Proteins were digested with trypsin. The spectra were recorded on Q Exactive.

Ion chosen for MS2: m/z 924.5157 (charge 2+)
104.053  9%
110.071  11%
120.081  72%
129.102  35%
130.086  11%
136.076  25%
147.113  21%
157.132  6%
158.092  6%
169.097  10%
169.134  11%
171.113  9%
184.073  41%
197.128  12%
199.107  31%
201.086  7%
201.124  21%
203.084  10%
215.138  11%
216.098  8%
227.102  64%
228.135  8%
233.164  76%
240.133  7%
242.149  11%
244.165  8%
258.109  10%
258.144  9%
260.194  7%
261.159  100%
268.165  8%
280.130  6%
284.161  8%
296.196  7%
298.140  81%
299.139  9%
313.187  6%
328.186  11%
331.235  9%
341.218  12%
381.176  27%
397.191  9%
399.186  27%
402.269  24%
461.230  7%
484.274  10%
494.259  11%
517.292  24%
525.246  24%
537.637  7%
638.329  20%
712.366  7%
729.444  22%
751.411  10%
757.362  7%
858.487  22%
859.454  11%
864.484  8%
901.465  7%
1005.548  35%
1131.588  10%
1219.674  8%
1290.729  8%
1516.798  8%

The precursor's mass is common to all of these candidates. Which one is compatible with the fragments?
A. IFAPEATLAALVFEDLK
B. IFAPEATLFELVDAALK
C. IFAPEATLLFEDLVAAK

Choose B, IFAPEATLFELVDAALK.

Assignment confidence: confident
Fragment ions: imm(F) (120.081) | y_1-H2O (129.102) | y_1-NH3 (130.086) | y_1 (147.113) | a_2 (233.164) | y_2 (260.194) | b_2 (261.159) | int APE (298.140) | int LVD (328.186) | y_3 (331.235) | int PEAT (399.186) | y_4 (402.269) | y_5 (517.292) | b_7-H2O (712.366) | y_7 (729.444) | y_8 (858.487) | y_16-NH3++ (859.454) | y_9 (1005.548) | y_11 (1219.674) | y_12 (1290.729) | y_14 (1516.798)